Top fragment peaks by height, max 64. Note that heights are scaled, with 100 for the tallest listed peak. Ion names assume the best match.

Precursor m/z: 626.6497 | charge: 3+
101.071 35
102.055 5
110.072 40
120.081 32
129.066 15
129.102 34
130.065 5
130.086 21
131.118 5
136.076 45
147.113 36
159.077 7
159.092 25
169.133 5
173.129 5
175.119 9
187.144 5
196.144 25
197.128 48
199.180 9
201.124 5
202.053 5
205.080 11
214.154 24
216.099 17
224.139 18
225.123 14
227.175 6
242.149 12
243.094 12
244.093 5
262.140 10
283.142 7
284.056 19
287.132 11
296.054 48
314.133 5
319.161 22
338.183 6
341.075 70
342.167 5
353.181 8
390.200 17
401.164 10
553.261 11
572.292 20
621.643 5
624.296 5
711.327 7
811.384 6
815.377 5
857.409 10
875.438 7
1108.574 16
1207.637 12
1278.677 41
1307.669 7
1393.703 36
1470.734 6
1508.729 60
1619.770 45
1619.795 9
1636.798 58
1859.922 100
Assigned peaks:
147.113 y1+ +K
262.140 y2+ +D
319.161 y3+ +G
390.200 y4+ +A
553.261 y5+ +Y
624.296 y6+ +A
711.327 y7+ +S
1108.574 y10+ +RLQ
1207.637 y11+ +V
1278.677 y12+ +A
1393.703 y13+ +D
1508.729 y14+ +D
1636.798 y15+ +Q
875.438 y16++ +L
242.149 b2+ +QL
129.102 y1-H2O+
130.086 y1-NH3+
1619.770 y15-NH3+
224.139 b2-H2O+
225.123 b2-NH3+
353.181 b3-NH3+
1307.669 b12-H2O+
1470.734 b13-H2O+
857.409 b16-H2O++
101.071 a1+
214.154 a2+
129.066 int(AG)
159.077 int(SA)
216.099 int(QS)
244.093 int(QD)
287.132 int(QSA)
401.164 int(DDAV)
136.076 imm. Y
Assignment: QLQDDAVRLQSAYAGDK
How sure: near certain
Monoisotopic mass: 1876.9279 Da
Error: -0.3 ppm
Intensity explained: 55%
Cleavages seen: 14 of 16
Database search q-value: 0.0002
From protein: Spectrin beta chain (sptbn1, A0AB13A3L2)
Residues: 1782-1798
Species: Danio rerio
Precursor neutral mass: 1876.927 Da
Residues whose order the peaks leave open: R8-Q10

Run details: Sample: Danio rerio. Sample conditions: material: larval heads. The digestion used trypsin. MS instrument: Q Exactive. Charge deconvolution was applied to those fragments whose charge was readable.